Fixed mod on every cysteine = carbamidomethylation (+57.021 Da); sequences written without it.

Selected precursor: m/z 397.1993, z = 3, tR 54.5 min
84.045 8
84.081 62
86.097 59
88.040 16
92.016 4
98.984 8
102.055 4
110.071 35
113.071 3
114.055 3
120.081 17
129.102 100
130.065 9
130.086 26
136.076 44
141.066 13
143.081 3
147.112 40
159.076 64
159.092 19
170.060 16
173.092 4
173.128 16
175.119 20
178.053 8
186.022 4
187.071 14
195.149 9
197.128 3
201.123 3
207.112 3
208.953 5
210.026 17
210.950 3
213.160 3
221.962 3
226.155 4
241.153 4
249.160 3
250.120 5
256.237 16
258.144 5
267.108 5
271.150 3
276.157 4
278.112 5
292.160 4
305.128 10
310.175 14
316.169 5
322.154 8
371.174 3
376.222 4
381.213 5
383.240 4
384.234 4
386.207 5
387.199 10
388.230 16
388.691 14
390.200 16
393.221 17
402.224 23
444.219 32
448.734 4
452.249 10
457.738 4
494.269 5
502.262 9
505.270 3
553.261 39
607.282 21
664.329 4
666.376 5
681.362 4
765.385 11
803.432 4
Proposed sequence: DAAEHTLAAYK
Posterior probability: 0.99
Modified residues: none | Chemical formula: C52H80N14O18 | Theoretical neutral mass: 1188.5775 Da | Precursor mass error: -1.2 ppm | Explained intensity: 54% | Cleavages seen: 7 of 10 | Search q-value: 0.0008
Interpreted peaks:
84.045  E-H2O immonium
84.081  K-NH3 immonium
86.097  L/I immonium
88.040  a1
102.055  E immonium
110.071  H immonium
129.102  y1-H2O
130.086  y1-NH3
136.076  Y immonium
147.112  y1
159.076  a2
187.071  b2
310.175  y2
381.213  y3
393.221  y7-H2O^2+
402.224  y7^2+
452.249  y4
457.738  y8-H2O^2+
502.262  y9^2+
666.376  y6
803.432  y7

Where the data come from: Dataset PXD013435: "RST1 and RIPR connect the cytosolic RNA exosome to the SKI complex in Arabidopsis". Species: Arabidopsis thaliana. Experimental condition: strain: Col-0; material: flower buds. The peptides result from digestion with trypsin. Data were collected on Q Exactive.